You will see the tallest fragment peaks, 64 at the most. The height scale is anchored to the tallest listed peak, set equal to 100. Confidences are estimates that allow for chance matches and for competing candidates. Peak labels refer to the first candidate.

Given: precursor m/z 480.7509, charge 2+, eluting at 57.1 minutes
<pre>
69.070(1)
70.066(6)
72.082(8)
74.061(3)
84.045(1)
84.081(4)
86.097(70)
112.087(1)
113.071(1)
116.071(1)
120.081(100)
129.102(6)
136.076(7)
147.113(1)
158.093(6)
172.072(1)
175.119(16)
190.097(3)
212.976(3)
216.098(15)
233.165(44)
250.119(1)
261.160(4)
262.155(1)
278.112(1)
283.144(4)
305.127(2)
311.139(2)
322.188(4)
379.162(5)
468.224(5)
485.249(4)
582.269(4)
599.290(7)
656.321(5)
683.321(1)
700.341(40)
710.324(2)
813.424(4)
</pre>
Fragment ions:
- 175.119: y1+ +R
- 322.188: y2+ +F
- 485.249: y3+ +Y
- 599.290: y4+ +N
- 700.341: y5+ +T
- 813.424: y6+ +I
- 261.160: b2+ +FI
- 158.093: y1-NH3+
- 468.224: y3-NH3+
- 582.269: y4-NH3+
- 683.321: y5-NH3+
- 233.165: a2+
- 216.098: internal-TN
- 250.119: internal-NY-CO
- 278.112: internal-NY
- 283.144: internal-YF-CO
- 311.139: internal-YF
- 379.162: internal-TNY
- 74.061: imm. T
- 86.097: imm. L/I
- 112.087: imm. R-NH3
- 120.081: imm. F
- 136.076: imm. Y
Best match: FITNYFR (confidence 0.99)
Modifications: none
Mass error: +0.8 ppm
Share of listed intensity explained: 88%
Bonds covered: 6 of 6
Neutral mass: 959.487 Da
Order not shown by the fragments: none

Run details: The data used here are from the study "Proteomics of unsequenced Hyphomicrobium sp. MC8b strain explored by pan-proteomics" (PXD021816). The sample was taken from Hyphomicrobium sp. MC8b. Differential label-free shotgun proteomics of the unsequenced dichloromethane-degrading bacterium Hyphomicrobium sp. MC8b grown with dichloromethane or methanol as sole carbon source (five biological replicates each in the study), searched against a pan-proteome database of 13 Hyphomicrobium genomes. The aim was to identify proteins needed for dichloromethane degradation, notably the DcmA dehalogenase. Sample conditions: strain: MC8b; material: cells; medium: mineral minimal medium; time: exponential phase; genome: PRJEB40967. The proteins underwent trypsin digestion. MS used: Q Exactive HF.